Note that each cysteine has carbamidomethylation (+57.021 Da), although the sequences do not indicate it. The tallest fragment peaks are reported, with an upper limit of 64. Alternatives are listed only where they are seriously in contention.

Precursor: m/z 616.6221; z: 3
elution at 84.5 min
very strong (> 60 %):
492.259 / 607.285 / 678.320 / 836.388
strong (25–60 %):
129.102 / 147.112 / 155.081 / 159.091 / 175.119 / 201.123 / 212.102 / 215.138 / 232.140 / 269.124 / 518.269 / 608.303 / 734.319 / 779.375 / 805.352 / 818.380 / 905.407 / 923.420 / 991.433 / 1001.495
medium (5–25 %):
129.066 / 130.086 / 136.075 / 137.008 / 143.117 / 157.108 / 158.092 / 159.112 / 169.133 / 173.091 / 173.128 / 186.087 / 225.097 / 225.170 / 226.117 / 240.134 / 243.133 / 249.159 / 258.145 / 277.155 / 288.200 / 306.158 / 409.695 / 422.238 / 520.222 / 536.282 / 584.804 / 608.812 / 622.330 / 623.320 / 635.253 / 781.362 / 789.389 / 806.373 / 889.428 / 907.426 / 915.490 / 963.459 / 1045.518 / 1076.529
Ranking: {"GGPGPGLGSGSTSGTADSVMR": "99%"}
Formula: C73H122N24O30S
Theoretical neutral mass: 1846.8479 Da
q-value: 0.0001
Source protein: Microtubule associated protein 6 (MAP6, A0A5F8AFI8)
Position in protein: 103-123
Organism: Macaca mulatta
Precursor neutral mass: 1846.844 Da
Residues whose order the peaks leave open: G1-P3, P5-L7, G8-T12, S18-V19
Ion assignments: 175.12 is y1, 306.16 is y2, 492.26 is y4, 607.29 is y5, 678.32 is y6, 779.38 is y7, 836.39 is y8, 923.42 is y9, 212.10 is b3, 269.12 is b4, 536.28 is b7, 157.11 is y1-H2O, 158.09 is y1-NH3, 818.38 is y8-H2O, 409.70 is y8-H2O²⁺, 905.41 is y9-H2O, 781.36 is y17-H2O²⁺, 518.27 is b7-H2O, 806.37 is b11-H2O, 907.43 is b12-H2O, 155.08 is int. GP, 173.09 is int. TA, 240.13 is int. LGS-H2O, 258.15 is int. LGS, 422.24 is int. PGPGL

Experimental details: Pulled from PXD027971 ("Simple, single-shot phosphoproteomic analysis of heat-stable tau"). Species in the dataset: Macaca mulatta and Rattus norvegicus. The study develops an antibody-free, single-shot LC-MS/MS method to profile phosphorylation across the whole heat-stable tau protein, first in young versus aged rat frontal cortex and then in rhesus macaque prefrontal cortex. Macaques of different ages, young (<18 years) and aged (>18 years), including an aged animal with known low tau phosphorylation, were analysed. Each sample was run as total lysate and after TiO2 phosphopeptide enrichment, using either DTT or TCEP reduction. Recorded for this sample: material: dorsolateral prefrontal cortex; time: 25.3 years of age; age group: aged; extract: heat-stable fraction, total lysate (unenriched). Protease used: trypsin. Tandem mass spectra were obtained on Q Exactive.